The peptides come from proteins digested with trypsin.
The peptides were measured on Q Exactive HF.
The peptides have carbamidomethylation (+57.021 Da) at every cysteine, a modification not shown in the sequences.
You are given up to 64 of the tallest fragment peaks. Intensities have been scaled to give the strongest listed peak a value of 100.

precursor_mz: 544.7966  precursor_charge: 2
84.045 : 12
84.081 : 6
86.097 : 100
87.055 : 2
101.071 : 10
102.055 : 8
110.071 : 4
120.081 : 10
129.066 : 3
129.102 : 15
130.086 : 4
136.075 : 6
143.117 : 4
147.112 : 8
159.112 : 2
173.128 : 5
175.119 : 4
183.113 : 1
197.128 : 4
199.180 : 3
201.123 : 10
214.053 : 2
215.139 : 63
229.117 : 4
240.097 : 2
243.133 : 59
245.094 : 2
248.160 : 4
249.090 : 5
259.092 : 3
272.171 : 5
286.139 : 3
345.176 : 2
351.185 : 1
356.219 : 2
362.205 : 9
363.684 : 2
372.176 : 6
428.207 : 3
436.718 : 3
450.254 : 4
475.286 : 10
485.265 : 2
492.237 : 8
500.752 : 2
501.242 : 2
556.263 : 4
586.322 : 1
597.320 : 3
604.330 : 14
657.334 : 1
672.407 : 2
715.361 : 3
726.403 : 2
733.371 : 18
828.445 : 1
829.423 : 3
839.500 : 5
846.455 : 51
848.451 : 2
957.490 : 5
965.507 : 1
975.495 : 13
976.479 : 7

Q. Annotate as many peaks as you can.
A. y1 at 147.112, y2 at 248.160, y3 at 362.205, y4 at 475.286, y5 at 604.330, y6 at 733.371, y7 at 846.455, y8 at 975.495, b2 at 243.133, b3 at 356.219, y1-H2O at 129.102, y1-NH3 at 130.086, y3-NH3 at 345.176, y5-H2O at 586.322, y6-H2O at 715.361, y7-H2O at 828.445, y7-NH3 at 829.423, y8-H2O at 957.490, a2 at 215.139, internal EE at 259.092, internal ELE at 372.176, imm(E-H2O) at 84.045, imm(K-NH3) at 84.081, imm(L/I) at 86.097, imm(N) at 87.055, imm(E) at 102.055

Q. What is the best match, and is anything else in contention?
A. IELEELNTK
Confidence: 0.99
Also possible: -

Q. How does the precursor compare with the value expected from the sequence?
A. From the calculated m/z, 544.7953, an error of +2.3 ppm follows.

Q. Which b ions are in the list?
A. b2 and b3.

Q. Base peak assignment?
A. m/z 86.097 is identified as imm(L/I), representing the immonium ion of leucine or isoleucine.